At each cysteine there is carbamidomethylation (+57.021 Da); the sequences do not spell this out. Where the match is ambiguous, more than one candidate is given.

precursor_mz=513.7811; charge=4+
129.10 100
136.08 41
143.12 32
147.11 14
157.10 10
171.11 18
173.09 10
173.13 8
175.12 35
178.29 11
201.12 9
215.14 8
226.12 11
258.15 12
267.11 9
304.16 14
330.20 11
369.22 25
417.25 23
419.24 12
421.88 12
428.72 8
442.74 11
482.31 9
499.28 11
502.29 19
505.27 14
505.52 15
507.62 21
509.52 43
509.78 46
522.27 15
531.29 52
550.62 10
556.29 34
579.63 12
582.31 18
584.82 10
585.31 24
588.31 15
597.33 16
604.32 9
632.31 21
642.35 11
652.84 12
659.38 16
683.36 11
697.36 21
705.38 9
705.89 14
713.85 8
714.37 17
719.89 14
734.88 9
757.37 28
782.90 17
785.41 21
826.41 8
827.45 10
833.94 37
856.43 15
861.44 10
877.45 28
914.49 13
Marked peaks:
| m/z | ion |
|---|---|
| 175.12 | y1 |
| 258.15 | int. GIS |
| 304.16 | y2 |
| 330.20 | y5++ |
| 417.25 | y3 |
| 442.74 | b8++ |
| 509.52 | precursor-NH3++++ |
| 509.78 | precursor-NH3++++ isotope |
| 531.29 | y4 |
| 556.29 | y14+++ |
| 584.82 | y10++ |
| 585.31 | y15+++ |
| 659.38 | y5 |
| 697.36 | b13++ |
| 719.89 | y12++ |
| 785.41 | y13++ |
| 833.94 | y14++ |
| 861.44 | y7 |
| 877.45 | y15++ |
ID: KGISPMNRPPLSDKNIER (99%)
Calculated monoisotopic mass: 2051.0946 Da | Explained intensity: 39% | Bond coverage: 11 of 17 | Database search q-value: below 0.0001 | Protein match: UAP56-interacting factor (Fyttd1, Q91Z49) | Residues: 114-131 | Residues whose order the peaks leave open: K1-I3, N7-R8, P9-L11, S12-D13

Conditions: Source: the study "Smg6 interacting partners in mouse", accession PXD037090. Taxon: Mus musculus. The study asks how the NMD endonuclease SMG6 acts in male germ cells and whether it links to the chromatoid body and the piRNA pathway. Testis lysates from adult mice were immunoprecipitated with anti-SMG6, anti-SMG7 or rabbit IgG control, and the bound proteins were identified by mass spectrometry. Sample details: material: chromatoid body from testis; genotype: control (Smg6 floxed, Ngn3-Cre negative); extract: DDX4 immunoprecipitation (chromatoid body isolation). The digestion used trypsin. The spectra come from LTQ Orbitrap Elite, and fragmentation was by HCD.